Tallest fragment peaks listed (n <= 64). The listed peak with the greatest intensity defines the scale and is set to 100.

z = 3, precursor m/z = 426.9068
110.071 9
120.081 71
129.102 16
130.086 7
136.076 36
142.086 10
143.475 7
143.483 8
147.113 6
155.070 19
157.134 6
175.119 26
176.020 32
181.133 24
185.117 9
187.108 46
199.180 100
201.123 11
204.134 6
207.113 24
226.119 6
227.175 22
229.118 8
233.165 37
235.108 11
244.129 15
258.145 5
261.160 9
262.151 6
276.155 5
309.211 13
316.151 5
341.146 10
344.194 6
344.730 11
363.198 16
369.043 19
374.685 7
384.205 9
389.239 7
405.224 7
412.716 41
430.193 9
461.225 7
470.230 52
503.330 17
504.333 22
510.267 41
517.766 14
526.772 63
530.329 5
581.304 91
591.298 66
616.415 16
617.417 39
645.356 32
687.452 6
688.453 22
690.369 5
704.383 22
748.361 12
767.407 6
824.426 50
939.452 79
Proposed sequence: ILIDGK[Carboxymethyl]AFTSR
P(correct): 0.75
Measured neutral mass: 1277.699 Da
Labelled peaks:
199.180,a(2)
581.304,y(5)
939.452,y(8)
120.081,immonium F
526.772,y(9)++
470.230,y(8)++
824.426,y(7)
412.716,y(7)++
510.267,y(4)
175.119,y(1)
227.175,b(2)
363.198,y(3)
244.129,int(GK[Carboxymethyl])
517.766,y(9)-H2O++
201.123,int(ID-CO)
430.193,int(DGK[Carboxymethyl]A)
384.205,y(6)++
229.118,int(ID)
461.225,y(8)-H2O++
262.151,y(2)
767.407,y(6)
258.145,int(K[Carboxymethyl]A)

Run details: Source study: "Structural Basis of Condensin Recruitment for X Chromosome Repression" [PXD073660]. Taxonomy: Caenorhabditis elegans. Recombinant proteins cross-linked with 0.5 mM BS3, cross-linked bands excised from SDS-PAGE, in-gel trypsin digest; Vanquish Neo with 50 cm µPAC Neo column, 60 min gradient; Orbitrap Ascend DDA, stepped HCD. Conditions of this sample: treatment: BS3 cross-linking; dose: 0.5 mM BS3; extract: in-gel trypsin digest of cross-linked bands. The protease here was trypsin. What were the spectra measured on? Orbitrap Ascend.